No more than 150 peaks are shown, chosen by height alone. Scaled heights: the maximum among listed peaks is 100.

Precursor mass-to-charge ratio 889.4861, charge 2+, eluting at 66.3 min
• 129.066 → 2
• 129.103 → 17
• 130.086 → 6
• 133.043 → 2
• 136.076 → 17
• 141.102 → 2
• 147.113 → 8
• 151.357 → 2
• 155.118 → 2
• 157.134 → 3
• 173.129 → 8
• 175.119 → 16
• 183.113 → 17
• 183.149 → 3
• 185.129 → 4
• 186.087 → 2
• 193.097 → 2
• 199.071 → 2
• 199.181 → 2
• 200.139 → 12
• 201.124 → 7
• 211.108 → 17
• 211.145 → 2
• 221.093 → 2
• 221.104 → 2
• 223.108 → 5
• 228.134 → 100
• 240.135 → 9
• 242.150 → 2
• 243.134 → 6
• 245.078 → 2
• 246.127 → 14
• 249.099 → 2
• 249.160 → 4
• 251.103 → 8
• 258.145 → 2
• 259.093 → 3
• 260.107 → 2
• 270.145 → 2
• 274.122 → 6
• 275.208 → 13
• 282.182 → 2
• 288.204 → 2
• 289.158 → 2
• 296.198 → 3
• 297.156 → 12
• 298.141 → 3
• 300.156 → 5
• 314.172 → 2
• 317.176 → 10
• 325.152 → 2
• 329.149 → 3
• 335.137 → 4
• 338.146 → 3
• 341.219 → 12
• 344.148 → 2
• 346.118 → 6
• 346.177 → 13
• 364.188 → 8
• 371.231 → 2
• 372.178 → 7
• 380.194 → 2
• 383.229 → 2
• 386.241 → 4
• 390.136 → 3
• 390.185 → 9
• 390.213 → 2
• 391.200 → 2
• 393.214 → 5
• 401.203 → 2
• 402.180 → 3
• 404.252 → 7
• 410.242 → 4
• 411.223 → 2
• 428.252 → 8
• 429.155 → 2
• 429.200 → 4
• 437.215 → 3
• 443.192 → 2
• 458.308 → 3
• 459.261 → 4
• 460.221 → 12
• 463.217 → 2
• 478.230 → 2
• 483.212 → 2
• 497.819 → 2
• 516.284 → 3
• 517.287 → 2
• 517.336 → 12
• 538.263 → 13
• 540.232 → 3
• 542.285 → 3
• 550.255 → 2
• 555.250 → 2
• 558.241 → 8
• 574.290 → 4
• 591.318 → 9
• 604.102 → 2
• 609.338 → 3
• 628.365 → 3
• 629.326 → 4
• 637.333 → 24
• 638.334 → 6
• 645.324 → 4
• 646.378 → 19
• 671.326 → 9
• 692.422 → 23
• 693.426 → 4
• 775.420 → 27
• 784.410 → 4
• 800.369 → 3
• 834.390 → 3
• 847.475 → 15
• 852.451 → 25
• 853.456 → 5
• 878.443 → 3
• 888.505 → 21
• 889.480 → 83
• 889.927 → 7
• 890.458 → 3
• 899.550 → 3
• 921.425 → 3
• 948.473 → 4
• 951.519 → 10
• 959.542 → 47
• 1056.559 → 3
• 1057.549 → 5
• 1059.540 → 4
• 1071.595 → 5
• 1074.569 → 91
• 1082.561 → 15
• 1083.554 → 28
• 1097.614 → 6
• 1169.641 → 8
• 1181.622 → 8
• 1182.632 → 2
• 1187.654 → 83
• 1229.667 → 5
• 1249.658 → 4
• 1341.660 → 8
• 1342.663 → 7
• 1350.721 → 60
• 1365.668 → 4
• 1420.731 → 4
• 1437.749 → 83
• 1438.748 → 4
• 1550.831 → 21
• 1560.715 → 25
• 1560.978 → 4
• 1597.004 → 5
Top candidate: LNLSYIDALEELEKK
Estimated confidence: 99%
Calculated monoisotopic mass: 1776.9509 Da | Precursor error: +3.8 ppm | Intensity explained: 63% | Bond coverage: 12 of 14 | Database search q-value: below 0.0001 | Protein match: Polyribonucleotide nucleotidyltransferase (pnp, A0A0B7H0R7) | Measured neutral mass: 1776.958 Da
Fragment matches: 147.113 y1 +K; 275.208 y2 +K; 404.252 y3 +E; 517.336 y4 +L; 646.378 y5 +E; 775.420 y6 +E; 959.542 y8 +AL; 1074.569 y9 +D; 1187.654 y10 +I; 1350.721 y11 +Y; 1437.749 y12 +S; 1550.831 y13 +L; 228.134 b2 +LN; 341.219 b3 +L; 428.252 b4 +S; 591.318 b5 +Y; 129.103 y1-H2O; 130.086 y1-NH3; 386.241 y3-H2O; 628.365 y5-H2O; 1056.559 y9-H2O; 1057.549 y9-NH3; 1169.641 y10-H2O; 1420.731 y12-NH3; 211.108 b2-NH3; 410.242 b4-H2O; 411.223 b4-NH3; 574.290 b5-NH3; 200.139 a2; 889.480 prec^2; 157.134 internal-AL-CO; 173.129 internal-LS-CO; 183.113 internal-LS-H2O; 185.129 internal-AL; 201.124 internal-LS; 223.108 internal-SY-CO; 240.135 internal-EK-H2O; 243.134 internal-LE; 251.103 internal-SY; 258.145 internal-EK; 259.093 internal-EE; 300.156 internal-IDA; 314.172 internal-ALE; 346.177 internal-LSY-H2O; 364.188 internal-LSY; 371.231 internal-LEK; 372.178 internal-LEE; 429.200 internal-DALE; 463.217 internal-YIDA; 478.230 internal-NLSY; 136.076 immonium Y; 1438.748 y12 13C

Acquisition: Experimental condition: organism: Treponema phagedenis; material: cell pellet. The peptides come from proteins digested with trypsin. Recorded on Q Exactive.